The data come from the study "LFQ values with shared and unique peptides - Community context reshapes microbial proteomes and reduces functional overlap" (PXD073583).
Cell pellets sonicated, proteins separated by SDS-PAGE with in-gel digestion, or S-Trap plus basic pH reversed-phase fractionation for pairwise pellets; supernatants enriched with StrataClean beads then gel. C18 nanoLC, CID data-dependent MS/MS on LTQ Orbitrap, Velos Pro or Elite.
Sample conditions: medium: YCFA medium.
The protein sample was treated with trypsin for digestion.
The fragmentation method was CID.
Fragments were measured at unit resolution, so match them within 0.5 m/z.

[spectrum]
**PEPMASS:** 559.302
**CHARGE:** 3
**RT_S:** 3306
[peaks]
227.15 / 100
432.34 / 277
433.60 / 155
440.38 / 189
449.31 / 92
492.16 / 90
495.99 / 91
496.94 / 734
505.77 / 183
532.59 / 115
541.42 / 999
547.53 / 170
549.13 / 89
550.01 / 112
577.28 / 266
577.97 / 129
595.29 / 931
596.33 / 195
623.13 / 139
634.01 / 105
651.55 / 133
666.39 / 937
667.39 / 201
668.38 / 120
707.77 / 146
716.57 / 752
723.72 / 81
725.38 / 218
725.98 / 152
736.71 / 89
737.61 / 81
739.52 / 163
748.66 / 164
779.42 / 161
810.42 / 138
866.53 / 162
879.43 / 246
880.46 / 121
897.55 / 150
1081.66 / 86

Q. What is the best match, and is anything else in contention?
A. IINEPTAASLAYGIDK (99%)

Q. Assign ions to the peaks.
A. 541.42 is b11++; 666.39 is y6; 595.29 is y5; 716.57 is y14-H2O++; 496.94 is b10-H2O++; 432.34 is y4; 577.28 is y5-H2O; 725.38 is y14++; 667.39 is y6 isotope; 596.33 is y5 isotope; 440.38 is b9-H2O++; 505.77 is b10++; 739.52 is b7; 866.53 is y8; 779.42 is y7; 433.60 is y8++; 897.55 is b9; 623.13 is b12++; 810.42 is b8; 651.55 is b13++; 532.59 is b11-H2O++; 227.15 is b2; 449.31 is b9++; 495.99 is y10-H2O++; 1081.66 is b11